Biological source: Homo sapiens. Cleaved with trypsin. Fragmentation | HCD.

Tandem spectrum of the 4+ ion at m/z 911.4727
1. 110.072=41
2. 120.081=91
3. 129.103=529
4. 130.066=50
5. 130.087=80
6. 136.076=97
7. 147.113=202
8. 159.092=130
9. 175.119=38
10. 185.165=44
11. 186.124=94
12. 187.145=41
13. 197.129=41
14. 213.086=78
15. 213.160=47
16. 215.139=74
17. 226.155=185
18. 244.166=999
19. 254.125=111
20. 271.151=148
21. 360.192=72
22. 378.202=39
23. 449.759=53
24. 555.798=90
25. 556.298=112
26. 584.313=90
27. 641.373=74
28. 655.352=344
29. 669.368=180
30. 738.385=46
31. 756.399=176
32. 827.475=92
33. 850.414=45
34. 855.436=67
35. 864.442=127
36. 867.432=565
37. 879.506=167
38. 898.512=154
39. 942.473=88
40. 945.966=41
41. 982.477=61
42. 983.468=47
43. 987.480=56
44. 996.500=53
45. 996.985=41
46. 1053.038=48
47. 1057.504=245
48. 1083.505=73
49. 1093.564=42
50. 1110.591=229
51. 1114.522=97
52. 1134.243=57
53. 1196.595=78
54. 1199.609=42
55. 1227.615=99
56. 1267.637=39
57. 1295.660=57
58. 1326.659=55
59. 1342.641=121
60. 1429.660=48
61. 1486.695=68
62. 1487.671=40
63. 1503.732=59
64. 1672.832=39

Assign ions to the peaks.
y_1 +K 147.113 | y_2 +P 244.166 | y_7 827.475 | y_8 +A 898.512 | y_8 2+ 449.759 | y_10 +PD 1110.591 | y_10 2+ 555.798 | y_12 +TD 1326.659 | b_2 +NR 271.151 | b_6 669.368 | b_7 +S 756.399 | b_8 +W 942.473 | b_9 +D 1057.504 | b_10 +G 1114.522 | b_11 +L 1227.615 | b_12 +D 1342.641 | b_13 +S 1429.660 | b_14 +G 1486.695 | b_16 2+ +KL 864.442 | b_17 2+ +Y 945.966 | b_18 2+ +T 996.500 | b_19 2+ +L 1053.038 | y_1-H2O 129.103 | y_1-NH3 130.087 | y_2-H2O 226.155 | y_10-NH3 1093.564 | b_2-NH3 254.125 | b_7-H2O 738.385 | b_16-H2O 2+ 855.436 | b_18-H2O 2+ 987.480 | a_6 641.373 | internal LV-CO 185.165 | internal GK 186.124 | internal TL-CO 187.145 | internal TL-H2O 197.129 | internal DP 213.086 | internal LV 213.160 | internal TL 215.139 | internal LYT-H2O 360.192 | internal LYT 378.202 | internal PSRKD 584.313 | Y immonium 136.076 | W immonium 159.092 | y_10 2+ isotope 556.298

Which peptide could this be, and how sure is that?
  NRPTSISWDGLDSGKLYTLVLTDPDAPSRKDPK (very high)

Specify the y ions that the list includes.
y1, y2, y7, y8, y10 and y12.